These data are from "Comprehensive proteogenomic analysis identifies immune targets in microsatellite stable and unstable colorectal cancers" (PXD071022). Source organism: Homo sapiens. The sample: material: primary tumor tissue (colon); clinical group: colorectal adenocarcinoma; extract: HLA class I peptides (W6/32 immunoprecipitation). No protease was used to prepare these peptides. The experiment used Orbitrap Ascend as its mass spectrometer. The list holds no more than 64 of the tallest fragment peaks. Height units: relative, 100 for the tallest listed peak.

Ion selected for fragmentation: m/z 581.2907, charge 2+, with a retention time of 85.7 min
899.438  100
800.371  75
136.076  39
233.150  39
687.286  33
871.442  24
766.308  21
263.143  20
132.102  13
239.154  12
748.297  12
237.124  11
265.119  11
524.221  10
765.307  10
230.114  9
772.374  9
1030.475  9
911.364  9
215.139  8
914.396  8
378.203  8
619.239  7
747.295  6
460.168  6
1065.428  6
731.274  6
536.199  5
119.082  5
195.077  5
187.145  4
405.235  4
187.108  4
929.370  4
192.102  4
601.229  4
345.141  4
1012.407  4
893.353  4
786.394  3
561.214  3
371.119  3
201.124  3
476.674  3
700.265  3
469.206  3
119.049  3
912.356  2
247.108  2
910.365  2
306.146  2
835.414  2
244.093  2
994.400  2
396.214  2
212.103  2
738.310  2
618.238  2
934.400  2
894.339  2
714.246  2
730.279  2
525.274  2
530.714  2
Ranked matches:
1. RHDDYLVML | 0.99
PTMs: none
Formula: C51H80N14O15S
Calculated mass: 1160.5648 Da
Precursor error: +1.7 ppm
Cleavages seen: 5 of 8
Taxon: Homo sapiens
Residues the ladder does not order: R1-D4
Interpreted peaks: 132.102 y1, 263.143 y2, 524.221 b4, 687.286 b5, 800.371 b6, 899.438 b7, 1030.475 b8, 772.374 a6, 871.442 a7, 136.076 immonium Y